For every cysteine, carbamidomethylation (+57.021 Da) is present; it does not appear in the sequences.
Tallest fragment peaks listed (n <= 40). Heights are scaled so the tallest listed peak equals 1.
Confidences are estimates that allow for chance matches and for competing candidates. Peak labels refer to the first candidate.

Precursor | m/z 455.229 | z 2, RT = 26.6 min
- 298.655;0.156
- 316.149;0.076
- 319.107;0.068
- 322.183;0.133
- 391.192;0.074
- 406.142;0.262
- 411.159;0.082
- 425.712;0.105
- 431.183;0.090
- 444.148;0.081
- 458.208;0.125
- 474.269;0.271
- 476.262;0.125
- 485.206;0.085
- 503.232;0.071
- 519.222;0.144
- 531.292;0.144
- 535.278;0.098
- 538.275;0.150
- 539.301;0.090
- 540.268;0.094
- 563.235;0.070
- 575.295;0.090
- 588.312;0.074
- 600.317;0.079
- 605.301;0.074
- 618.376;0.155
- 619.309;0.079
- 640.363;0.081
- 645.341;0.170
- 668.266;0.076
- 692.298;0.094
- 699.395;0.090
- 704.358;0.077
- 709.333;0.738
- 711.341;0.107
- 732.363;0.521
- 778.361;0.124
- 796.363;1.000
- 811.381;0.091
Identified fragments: y7 796.363; y6 709.333; y6-64 645.341; y4 538.275; y7-18 778.361; y6-17 692.298; b5 503.232
ID: LSGNMIM(ox)K
Certainty: 55%
Also possible: LSGNM(ox)IMK - 40%
Protein match: Lipoprotein (SAMN05444388_10516, A0A1M7BZZ2)
Protein positions: 65-72
Neutral mass: 908.443 Da

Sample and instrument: Sample source (organism): Flavobacterium johnsoniae. Sample conditions: medium: CYE medium. Enzyme: trypsin. Measured on timsTOF Pro.